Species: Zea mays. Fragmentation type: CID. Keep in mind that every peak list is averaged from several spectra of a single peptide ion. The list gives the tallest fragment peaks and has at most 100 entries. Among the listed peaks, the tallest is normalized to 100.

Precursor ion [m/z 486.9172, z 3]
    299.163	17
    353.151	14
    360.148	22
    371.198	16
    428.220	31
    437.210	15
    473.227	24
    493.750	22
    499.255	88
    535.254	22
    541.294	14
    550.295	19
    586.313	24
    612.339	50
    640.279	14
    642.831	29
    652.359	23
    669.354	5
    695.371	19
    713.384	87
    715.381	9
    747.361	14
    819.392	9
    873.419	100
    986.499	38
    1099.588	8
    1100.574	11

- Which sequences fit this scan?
  SSGQILC(+57.02)TLAGHSK [99%]

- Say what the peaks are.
  y8 873.419 | y5 499.255 | y7 713.384 | y6 612.339 | y9 986.499 | y4 428.220 | y12(2+) 642.831 | b6 586.313 | b5 473.227 | y9(2+) 493.750 | b4 360.148 | y7-H2O 695.371 | y10(2+) 550.295 | internal GQI 299.163 | y3 371.198 | y8(2+) 437.210 | y10-H2O(2+) 541.294 | internal AGHS 353.151 | y10 1099.588

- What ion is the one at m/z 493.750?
  The signal at m/z 493.750 corresponds to y9(2+), namely the last 9 residues (LCTLAGHSK), charge 2+.